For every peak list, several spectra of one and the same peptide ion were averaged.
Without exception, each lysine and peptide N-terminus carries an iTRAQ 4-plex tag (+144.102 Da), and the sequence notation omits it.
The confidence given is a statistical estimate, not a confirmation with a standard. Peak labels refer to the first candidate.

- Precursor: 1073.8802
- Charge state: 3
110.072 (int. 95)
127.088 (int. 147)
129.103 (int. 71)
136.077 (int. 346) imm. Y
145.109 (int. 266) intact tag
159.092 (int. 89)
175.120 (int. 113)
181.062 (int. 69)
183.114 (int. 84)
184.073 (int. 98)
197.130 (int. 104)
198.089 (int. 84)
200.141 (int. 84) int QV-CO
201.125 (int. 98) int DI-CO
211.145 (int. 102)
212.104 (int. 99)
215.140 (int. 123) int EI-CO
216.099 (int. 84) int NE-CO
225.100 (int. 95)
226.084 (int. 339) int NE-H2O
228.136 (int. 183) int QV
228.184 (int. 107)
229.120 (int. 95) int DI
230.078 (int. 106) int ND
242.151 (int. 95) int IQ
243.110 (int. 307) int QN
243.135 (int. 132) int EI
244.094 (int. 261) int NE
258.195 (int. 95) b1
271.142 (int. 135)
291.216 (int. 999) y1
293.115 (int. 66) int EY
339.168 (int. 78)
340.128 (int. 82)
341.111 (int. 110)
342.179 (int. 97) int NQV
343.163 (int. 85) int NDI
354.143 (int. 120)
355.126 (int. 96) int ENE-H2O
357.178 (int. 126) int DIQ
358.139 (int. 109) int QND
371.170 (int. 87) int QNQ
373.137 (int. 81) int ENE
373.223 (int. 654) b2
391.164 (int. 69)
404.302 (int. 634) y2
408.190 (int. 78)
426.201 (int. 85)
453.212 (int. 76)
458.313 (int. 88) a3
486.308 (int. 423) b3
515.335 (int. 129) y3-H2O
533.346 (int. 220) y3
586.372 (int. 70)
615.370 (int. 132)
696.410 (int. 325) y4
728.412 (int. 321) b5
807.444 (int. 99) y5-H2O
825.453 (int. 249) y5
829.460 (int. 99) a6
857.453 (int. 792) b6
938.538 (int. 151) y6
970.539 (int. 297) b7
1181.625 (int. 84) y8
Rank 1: IDIQNEIQNQVQNDIENEIEYELK (high)
Modifications: only the fixed ones
Molecular formula: C133[13C]6H223N35[15N]2O50
Explained intensity: 79%

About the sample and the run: The sample was sourced from Plasmodium falciparum. Peptide fragmentation: HCD.